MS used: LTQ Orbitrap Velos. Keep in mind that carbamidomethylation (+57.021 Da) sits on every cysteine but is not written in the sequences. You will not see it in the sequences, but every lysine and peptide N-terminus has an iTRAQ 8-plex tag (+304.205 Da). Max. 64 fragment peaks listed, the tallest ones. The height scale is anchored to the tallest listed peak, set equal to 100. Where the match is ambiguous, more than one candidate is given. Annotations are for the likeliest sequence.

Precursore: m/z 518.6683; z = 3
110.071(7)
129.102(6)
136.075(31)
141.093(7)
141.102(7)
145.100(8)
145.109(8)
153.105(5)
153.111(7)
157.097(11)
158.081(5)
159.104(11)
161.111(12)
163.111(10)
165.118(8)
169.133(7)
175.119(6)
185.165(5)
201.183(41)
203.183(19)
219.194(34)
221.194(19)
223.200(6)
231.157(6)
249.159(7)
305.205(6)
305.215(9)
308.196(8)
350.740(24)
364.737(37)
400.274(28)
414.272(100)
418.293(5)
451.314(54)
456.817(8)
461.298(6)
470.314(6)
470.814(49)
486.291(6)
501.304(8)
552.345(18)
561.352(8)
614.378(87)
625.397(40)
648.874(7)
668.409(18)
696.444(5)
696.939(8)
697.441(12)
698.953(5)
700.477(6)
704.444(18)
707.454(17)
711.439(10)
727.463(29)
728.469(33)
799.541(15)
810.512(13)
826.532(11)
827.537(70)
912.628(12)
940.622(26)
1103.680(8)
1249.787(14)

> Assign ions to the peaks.
b5^2+: 414.272
y2: 614.378
b5: 827.537
y1: 451.314
b6^2+: 470.814
b4^2+: 364.737
b4: 728.469
immonium Y: 136.075
y3: 727.463
b6: 940.622
b7^2+: 552.345
a5: 799.541
b5-NH3: 810.512
a6: 912.628
y4: 826.532
b4-NH3: 711.439
tag ion: 305.215
b3^2+: 308.196
b7: 1103.680
b2-NH3: 501.304
a4: 700.477
b1^2+: 231.157
y5^2+: 470.314

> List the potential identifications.
1. RGPLVIYK, 99%

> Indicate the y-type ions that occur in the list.
y1, y2, y3, y4 and y5.

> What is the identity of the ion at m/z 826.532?
The m/z 826.532 peak is y4, meaning the last 4 residues (VIYK), charge 1+.

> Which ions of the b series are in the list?
b1, b3, b4, b5, b6 and b7.